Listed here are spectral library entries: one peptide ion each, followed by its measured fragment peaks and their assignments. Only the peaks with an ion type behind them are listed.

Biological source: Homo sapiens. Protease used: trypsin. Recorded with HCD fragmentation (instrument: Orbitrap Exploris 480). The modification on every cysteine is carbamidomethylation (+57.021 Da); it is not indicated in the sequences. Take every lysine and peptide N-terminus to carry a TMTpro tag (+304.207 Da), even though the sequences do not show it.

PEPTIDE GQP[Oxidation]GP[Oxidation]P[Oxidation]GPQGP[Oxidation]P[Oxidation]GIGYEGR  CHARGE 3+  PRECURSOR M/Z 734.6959
143.081[15] "int. P[Oxidation]G-CO"
158.092[3] "y1-NH3"
171.076[21] "int. P[Oxidation]G"
175.119[6] "y1"
181.097[4] "y3++"
198.123[4] "int. PQ-CO"
199.107[4] "int. P[Oxidation]P[Oxidation]-CO"
226.118[11] "int. PQ"
227.102[9] "int. P[Oxidation]P[Oxidation]"
232.140[17] "y2"
283.140[6] "int. GPQ"
284.124[19] "int. P[Oxidation]GP[Oxidation]"
341.145[4] "int. GP[Oxidation]P[Oxidation]G"
361.183[5] "y3"
362.235[22] "b1"
396.187[4] "int. P[Oxidation]GPQ"
397.208[3] "int. P[Oxidation]P[Oxidation]GI"
432.714[7] "y8++"
454.192[6] "int. P[Oxidation]GP[Oxidation]P[Oxidation]G"
454.231[5] "int. P[Oxidation]P[Oxidation]GIG"
462.299[18] "a2"
489.238[17] "y9++"
490.294[100] "b2"
509.235[9] "y10-NH3++"
524.246[3] "y4"
566.256[5] "int. P[Oxidation]P[Oxidation]GPQG"
581.267[20] "y5"
603.342[5] "b3"
621.790[3] "y12-NH3++"
632.368[7] "a4"
643.336[6] "b4-NH3"
660.363[60] "b4"
694.351[5] "y6"
715.338[4] "y14++"
751.373[11] "y7"
771.862[16] "y15++"
864.420[21] "y8"
915.485[3] "a7"
943.480[12] "b7"
960.443[4] "y9-NH3"
977.468[37] "y9"
1017.465[4] "y10-NH3"
1034.489[48] "y10"
1145.522[10] "y11-NH3"
1162.548[6] "y11"
1259.601[13] "y12"
1316.622[10] "y13"
1412.644[3] "y14-NH3"
1429.670[15] "y14"
Probability: 90%